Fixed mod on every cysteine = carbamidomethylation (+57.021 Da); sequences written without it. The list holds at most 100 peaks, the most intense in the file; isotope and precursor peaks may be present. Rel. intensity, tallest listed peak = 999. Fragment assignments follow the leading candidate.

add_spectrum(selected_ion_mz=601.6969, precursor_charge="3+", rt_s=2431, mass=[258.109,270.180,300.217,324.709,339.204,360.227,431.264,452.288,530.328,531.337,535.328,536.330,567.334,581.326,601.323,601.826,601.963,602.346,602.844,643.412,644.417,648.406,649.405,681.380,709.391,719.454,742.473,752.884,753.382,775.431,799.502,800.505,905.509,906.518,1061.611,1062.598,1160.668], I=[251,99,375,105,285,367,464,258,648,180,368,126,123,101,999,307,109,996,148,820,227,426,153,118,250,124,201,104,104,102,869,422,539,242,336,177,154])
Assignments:
- y3, 360.23
- y4, 431.26
- y5, 530.33
- y6, 643.41
- y7, 742.47
- y8, 799.50
- b5, 535.33
- b6, 648.41
- b7, 719.45
- b9, 905.51
- b11, 1061.61
- b12, 1160.67
- internal-AGE, 258.11
- internal-GVL, 270.18
- internal-PQL, 339.20
- internal-PQLI, 452.29
- b5 13C, 536.33
- y6 13C, 644.42
- b6 13C, 649.41
- y8 13C, 800.51
- b9 13C, 906.52
Candidate: PVPQLIAGEVGVLVANVK
Probability: 99%
Runners-up: none found
Formula: C83H143N21O23 | Calculated mass: 1802.0666 Da | Error: +1.3 ppm | Intensity explained: 63% | Backbone bonds with an ion: 10 of 17 | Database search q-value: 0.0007 | From protein: Elongation factor 4 (lepA, Q1D6M1) | Taxon: Myxococcus xanthus | Neutral mass: 1802.069 Da

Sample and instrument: Biological source: Myxococcus xanthus. Experimental condition: material: cells; treatment: biotin 100 µM and cephalexin 35 µg/ml; time: 4 h; medium: 1% CTT liquid medium; extract: streptavidin enrichment of biotinylated proteins, on-bead tryptic digest. The peptides result from digestion with trypsin. For these measurements the instrument was Orbitrap Exploris 480 and fragmentation was done by HCD.